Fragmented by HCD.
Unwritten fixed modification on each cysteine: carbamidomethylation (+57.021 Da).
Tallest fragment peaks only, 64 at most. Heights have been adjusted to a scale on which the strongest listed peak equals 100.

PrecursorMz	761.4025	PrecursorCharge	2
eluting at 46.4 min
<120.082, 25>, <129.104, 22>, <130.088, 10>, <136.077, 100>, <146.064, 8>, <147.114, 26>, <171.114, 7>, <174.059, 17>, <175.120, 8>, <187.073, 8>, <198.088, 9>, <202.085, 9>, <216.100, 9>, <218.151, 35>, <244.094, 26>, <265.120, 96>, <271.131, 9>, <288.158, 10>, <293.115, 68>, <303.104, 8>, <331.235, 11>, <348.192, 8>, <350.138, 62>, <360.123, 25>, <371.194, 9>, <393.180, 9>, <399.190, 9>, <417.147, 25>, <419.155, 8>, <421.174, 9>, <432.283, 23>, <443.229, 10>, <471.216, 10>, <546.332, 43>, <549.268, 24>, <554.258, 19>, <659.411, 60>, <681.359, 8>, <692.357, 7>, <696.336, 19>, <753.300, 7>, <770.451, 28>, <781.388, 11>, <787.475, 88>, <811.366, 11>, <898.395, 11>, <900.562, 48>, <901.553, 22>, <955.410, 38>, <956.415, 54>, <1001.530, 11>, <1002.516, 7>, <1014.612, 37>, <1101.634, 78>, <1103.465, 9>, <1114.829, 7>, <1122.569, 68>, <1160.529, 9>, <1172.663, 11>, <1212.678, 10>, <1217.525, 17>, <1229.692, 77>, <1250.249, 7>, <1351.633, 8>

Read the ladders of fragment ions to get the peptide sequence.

Taking the precursor at m/z 761.4025 with its charge of 2+, we get a neutral mass of 1520.790 Da.

The y-ion series, read from the C-terminus, with a start of 19.018 (water plus a proton):
y1 147.114: +128.096 = K
y2 218.151: +71.037 = A
y3 331.235: +113.084 = L/I
y4 432.283: +101.048 = T
y5 546.332: +114.049 = N
y6 659.411: +113.079 = L/I
y7 787.475: +128.064 = Q
y8 900.562: +113.087 = L/I
y9 1014.612: +114.050 = N
y10 1101.634: +87.022 = S
y11 1172.663: +71.029 = A
y12 1229.692: +57.029 = G
Intact peptide (MH+) less the final y ion: 292.11 = a gap that may be E + Y (this step gives no order)

b-ion series, N-terminus onward, starting at 1.007 (a proton):
b2 293.115: +292.108 = a gap that may be E + Y (this step gives no order)
b3 350.138: +57.023 = G
b4 421.174: +71.036 = A

Result: [292.108 Da]GASNLQLNTLAK, incomplete where a mass is shown. Mass does not tell L from I, so L stands for either.

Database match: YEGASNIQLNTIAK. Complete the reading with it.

Gap 292.108 -> YE (292.106)
Its calculated mass is 1520.783 Da, and the precursor gives 1520.790.

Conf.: 0.99
Interpreted peaks: 136.077 -> immonium Y | 265.120 -> a2 | 787.475 -> y7 | 1101.634 -> y10 | 1229.692 -> y12 | 293.115 -> b2 | 350.138 -> b3 | 659.411 -> y6 | 900.562 -> y8 | 546.332 -> y5 | 1014.612 -> y9 | 218.151 -> y2 | 770.451 -> y7-NH3 | 147.114 -> y1 | 432.283 -> y4 | 129.104 -> y1-H2O | 1172.663 -> y11 | 331.235 -> y3 | 1212.678 -> y12-NH3 | 443.229 -> internal SNIQ | 130.088 -> y1-NH3 | 198.088 -> internal NT-H2O | 393.180 -> a4 | 421.174 -> b4 | 202.085 -> internal SN | 216.100 -> internal NT | 187.073 -> internal EG